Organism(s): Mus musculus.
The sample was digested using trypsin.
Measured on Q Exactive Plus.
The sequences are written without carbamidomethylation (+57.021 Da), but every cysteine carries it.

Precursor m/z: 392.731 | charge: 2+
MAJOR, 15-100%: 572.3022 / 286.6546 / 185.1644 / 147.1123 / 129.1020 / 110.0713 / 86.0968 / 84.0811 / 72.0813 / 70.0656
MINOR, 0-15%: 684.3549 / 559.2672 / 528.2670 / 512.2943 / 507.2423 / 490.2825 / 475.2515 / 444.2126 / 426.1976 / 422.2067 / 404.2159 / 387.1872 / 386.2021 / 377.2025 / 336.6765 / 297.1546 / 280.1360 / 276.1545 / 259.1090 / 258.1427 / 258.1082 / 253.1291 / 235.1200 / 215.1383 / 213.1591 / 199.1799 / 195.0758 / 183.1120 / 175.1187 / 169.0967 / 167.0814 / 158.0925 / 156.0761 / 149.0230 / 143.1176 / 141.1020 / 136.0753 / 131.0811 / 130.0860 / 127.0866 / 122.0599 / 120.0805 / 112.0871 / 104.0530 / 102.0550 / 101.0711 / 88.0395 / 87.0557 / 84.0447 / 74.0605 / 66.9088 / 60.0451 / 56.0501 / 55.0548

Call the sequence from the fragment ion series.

The uncharged mass of the precursor at m/z 392.731 (2+) is 783.447 Da.

Here is the y series, read from the C-terminus and starting from water plus a proton (19.018):
y1 147.1123: +128.0945 = K
y2 276.1545: +129.0422 = E
y3 404.2159: +128.0614 = Q
y4 475.2515: +71.0356 = A
y5 572.3022: +97.0507 = P
Whole peptide (MH+) minus the last y ion: 212.15 = maybe L/I + V; order not shown

Result: (212.15 Da)PAQEK, incomplete where a mass is shown.

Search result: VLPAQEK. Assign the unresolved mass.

212.15 Da is VL, whose residues add up to 212.152.
Its calculated mass is 783.449 Da, and the precursor gives 783.447.

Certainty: highly likely, 95%
Assigned peaks:
mz,ion
72.0813,imm. V
86.0968,imm. L/I
185.1644,a2
572.3022,y5
286.6546,y5^2
70.0656,imm. P
84.0811,imm. K-NH3
129.1020,y1-H2O
147.1123,y1
213.1591,b2
84.0447,imm. E-H2O
475.2515,y4
130.0860,y1-NH3
297.1546,int. PAQ
102.0550,imm. E
101.0711,imm. Q
426.1976,int. PAQE
387.1872,y3-NH3
276.1545,y2
258.1427,y2-H2O
386.2021,y3-H2O
404.2159,y3
141.1020,int. PA-CO
169.0967,int. PA
258.1082,int. QE